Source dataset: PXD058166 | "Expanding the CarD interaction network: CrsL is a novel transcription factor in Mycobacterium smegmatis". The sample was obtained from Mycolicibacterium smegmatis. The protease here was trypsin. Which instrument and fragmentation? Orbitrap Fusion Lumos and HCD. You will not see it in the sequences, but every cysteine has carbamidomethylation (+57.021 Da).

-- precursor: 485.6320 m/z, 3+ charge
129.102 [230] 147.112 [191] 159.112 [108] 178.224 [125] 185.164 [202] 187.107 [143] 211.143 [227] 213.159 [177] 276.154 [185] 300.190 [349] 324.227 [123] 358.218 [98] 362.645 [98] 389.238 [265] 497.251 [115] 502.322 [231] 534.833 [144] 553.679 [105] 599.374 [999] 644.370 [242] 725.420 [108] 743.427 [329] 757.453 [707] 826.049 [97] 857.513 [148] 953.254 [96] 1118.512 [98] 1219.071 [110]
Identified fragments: {"129.102": "y1-H2O", "147.112": "y1", "159.112": "a2", "187.107": "b2", "211.143": "LP internal", "276.154": "y2", "300.190": "y5²⁺", "324.227": "LLP internal", "389.238": "y3", "502.322": "y4", "534.833": "y9²⁺", "599.374": "y5", "725.420": "b7-H2O", "743.427": "b7"}
Candidate sequences:
* VSTVKDLLPLLEK, 0.99
Modifications: none
Elemental formula: C67H119N15O20
Mass error: -1.0 ppm
Intensity explained: 60%
From protein: Chaperonin GroEL 2 (groEL2, A0QQU5)
Protein positions: 225-237
Species: Mycolicibacterium smegmatis
Observed mass: 1453.874 Da
Residues the ladder does not order: V1-S2, T3-V4, K5-L7